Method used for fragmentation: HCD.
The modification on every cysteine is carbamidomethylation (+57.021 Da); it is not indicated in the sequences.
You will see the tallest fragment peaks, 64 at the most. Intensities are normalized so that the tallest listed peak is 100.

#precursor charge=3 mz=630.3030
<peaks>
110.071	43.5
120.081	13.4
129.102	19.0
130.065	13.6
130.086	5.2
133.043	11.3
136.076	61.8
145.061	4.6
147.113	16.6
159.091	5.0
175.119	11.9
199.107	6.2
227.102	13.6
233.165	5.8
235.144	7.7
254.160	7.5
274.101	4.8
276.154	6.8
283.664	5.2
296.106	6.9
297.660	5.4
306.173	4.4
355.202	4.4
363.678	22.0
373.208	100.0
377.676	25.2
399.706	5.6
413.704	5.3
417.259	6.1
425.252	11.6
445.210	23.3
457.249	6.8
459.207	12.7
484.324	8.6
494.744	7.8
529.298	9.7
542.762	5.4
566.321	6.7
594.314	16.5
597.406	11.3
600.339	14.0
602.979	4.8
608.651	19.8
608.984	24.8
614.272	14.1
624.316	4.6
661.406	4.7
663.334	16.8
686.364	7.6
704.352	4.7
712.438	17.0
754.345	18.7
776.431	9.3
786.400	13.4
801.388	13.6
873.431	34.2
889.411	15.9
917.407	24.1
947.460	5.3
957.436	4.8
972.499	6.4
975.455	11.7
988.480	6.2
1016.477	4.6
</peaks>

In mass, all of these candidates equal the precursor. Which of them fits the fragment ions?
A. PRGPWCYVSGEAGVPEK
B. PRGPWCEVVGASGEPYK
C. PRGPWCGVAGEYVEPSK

PRGPWCYVSGEAGVPEK, listed as A. Matching b and y ions: 16 for A, 6 for B and 6 for C.

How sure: 99%
Assignments:
- y1-H2O, 129.102
- y1-NH3, 130.086
- imm(C(cam)), 133.043
- imm(Y), 136.076
- int SG, 145.061
- y1, 147.113
- imm(W), 159.091
- int PE-CO, 199.107
- int PE, 227.102
- b2, 254.160
- int SGE, 274.101
- y2, 276.154
- b5^2, 297.660
- y3, 373.208
- b6^2, 377.676
- b7^2, 459.207
- y5, 529.298
- a5, 566.321
- b5, 594.314
- y6, 600.339
- b6, 754.345
- y8, 786.400
- y9, 873.431
- a7, 889.411
- b7, 917.407
- y10, 972.499
- a8, 988.480
- b8, 1016.477